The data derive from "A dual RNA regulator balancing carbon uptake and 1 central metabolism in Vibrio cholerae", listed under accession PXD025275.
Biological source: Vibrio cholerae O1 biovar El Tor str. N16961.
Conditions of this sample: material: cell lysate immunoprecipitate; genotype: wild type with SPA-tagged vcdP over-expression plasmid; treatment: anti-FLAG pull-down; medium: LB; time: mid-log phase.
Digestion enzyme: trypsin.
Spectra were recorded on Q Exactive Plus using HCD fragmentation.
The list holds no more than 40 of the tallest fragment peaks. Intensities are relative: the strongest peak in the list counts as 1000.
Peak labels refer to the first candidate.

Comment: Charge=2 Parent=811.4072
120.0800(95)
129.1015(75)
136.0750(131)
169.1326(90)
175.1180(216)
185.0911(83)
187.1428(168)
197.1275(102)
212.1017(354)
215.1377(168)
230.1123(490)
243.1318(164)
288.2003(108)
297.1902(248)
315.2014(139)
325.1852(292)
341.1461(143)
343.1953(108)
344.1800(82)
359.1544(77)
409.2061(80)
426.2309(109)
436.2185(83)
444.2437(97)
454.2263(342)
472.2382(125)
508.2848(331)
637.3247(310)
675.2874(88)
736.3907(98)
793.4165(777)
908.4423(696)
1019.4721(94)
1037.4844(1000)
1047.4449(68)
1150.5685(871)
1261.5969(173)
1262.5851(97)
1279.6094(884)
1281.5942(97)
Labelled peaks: 1037.48 [y9], 1279.61 [y11], 1150.57 [y10], 793.42 [y7], 908.44 [y8], 230.11 [b3], 212.10 [b3-H2O], 454.23 [b5-H2O], 508.28 [y4], 637.32 [y5], 325.19 [b4-H2O], 175.12 [y1], 1261.60 [y11-H2O], 187.14 [internal TI-CO], 215.14 [internal TI], 243.13 [internal IE], 315.20 [a4], 136.08 [Imm-Y], 472.24 [b5], 343.20 [b4], 288.20 [y2], 197.13 [internal TI-H2O], 736.39 [y6], 1262.59 [y11-NH3], 444.24 [a5], 1019.47 [y9-H2O], 344.18 [internal TIE]
What it could be:
1. GATIELEDGVEGYIR	99%
Intensity explained: 86% | Cleavages seen: 11 of 14 | From protein: 30S ribosomal protein S1 (VC_1915, Q9KQT3)